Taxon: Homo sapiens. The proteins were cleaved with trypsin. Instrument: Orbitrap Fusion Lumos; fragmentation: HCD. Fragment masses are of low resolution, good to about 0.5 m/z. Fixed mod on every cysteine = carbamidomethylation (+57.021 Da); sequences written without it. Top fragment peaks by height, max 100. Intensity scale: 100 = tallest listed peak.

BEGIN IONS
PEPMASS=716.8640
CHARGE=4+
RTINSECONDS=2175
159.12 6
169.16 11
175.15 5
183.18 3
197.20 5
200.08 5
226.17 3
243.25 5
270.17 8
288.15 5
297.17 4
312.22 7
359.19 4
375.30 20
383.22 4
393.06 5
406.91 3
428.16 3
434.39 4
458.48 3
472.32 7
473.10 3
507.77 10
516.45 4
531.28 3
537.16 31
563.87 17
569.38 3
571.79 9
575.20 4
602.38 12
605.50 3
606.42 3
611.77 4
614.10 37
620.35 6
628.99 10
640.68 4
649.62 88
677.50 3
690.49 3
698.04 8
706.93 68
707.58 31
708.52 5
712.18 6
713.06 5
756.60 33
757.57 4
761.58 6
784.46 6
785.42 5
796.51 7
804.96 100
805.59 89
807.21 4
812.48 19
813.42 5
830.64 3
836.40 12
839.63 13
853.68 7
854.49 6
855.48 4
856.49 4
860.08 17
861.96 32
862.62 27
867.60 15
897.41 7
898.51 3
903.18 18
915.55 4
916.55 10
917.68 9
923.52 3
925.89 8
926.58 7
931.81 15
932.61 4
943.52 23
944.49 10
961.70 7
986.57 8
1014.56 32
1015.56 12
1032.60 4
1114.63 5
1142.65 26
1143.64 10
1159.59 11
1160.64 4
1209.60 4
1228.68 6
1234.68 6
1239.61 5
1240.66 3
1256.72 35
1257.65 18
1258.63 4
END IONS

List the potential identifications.
ASEASRPIMAQNPVDAPGRPEVTDVTR 0.99

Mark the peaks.
y15++ = 804.96, y12++ = 649.62, y13++ = 706.93, y11++ = 614.10, b12 = 1256.72, y14++ = 756.60, y16++ = 861.96, b10 = 1014.56, y15+++ or y9++ = 537.16, b11 = 1142.65, b9 = 943.52, y3 = 375.30, b8 = 812.48, y25+++ = 903.18, b12 iso1 = 1257.65, b6 = 602.38, y23+++ = 836.40, b10 iso1 = 1015.56, b11 iso1 = 1143.64, b10++ = 507.77, b9 iso1 = 944.49, b12++ = 628.99, y8 = 916.55, b11++ = 571.79, y13-H2O++ = 698.04, b3-H2O = 270.17, y18++ = 961.70, b2 = 159.12, b8 iso1 = 813.42, y1 = 175.15, b3 = 288.15, b12-NH3 = 1239.61, b4 = 359.19, y6 = 690.49, b13++ = 677.50, b12-NH3 iso1 = 1240.66

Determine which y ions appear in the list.
y1, y3, y6, y8, y11, y12, y13, y14, y15, y16, y18, y23 and y25.

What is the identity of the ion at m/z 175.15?
m/z 175.15 represents y1, namely the last residue (R), charge 1+.

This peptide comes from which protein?
Titin (TTN, Q8WZ42), residues 29853 to 29879.